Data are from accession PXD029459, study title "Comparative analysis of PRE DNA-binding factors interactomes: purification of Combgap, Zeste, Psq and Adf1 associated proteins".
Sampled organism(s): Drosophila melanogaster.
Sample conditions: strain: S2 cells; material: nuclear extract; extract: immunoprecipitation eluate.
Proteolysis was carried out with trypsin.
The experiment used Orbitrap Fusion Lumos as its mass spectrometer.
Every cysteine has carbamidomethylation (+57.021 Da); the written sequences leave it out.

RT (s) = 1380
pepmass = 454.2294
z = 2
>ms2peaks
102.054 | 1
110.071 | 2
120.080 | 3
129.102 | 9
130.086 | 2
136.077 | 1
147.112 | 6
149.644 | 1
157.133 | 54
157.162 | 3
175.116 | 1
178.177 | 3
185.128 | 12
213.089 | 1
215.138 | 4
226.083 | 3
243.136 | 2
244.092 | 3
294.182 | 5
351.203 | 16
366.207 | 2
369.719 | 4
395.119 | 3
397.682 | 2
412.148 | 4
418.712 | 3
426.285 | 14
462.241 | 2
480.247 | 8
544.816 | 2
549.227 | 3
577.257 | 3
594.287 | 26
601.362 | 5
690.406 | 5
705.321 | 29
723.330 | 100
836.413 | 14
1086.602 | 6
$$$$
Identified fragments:
102.05  imm(E)
120.08  imm(F)
129.10  y1-H2O
130.09  y1-NH3
147.11  y1
157.13  a2
185.13  b2
226.08  internal-EN-H2O
244.09  internal-EN
294.18  y2
351.20  y3
418.71  y7^2
462.24  y4-H2O
480.25  y4
577.26  y5-NH3
594.29  y5
705.32  y6-H2O
723.33  y6
836.41  y7
Best hit: ALENEGFK - 99%
Calculated monoisotopic mass: 906.4447 Da
Error: -0.5 ppm
Matched intensity: 82%
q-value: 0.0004
Protein: Cysteine desulfurase, mitochondrial (Nfs1, Q9VKD3)
Organism: Drosophila melanogaster